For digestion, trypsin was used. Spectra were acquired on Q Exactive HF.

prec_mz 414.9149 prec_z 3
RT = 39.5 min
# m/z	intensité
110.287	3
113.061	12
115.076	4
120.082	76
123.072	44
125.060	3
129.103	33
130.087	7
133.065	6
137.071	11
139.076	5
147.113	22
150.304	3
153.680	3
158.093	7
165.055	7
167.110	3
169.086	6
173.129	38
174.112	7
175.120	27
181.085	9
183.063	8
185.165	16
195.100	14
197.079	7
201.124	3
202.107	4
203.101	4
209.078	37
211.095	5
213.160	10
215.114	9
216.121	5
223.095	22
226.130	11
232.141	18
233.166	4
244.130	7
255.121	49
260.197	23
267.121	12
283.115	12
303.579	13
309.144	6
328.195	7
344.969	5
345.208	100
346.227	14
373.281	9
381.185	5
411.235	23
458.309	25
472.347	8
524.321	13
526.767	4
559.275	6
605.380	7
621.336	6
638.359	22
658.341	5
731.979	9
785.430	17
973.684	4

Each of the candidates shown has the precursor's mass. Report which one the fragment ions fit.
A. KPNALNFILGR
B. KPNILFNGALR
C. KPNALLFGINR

KPNALNFILGR, listed as A.

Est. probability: 0.99
Interpreted peaks: 120.082: imm. F, 158.093: y1-NH3, 175.120: y1, 215.114: y2-NH3, 232.141: y2, 328.195: y3-NH3, 411.235: b4, 458.309: y4, 524.321: b5, 605.380: y5, 621.336: b6-NH3, 638.359: b6, 785.430: b7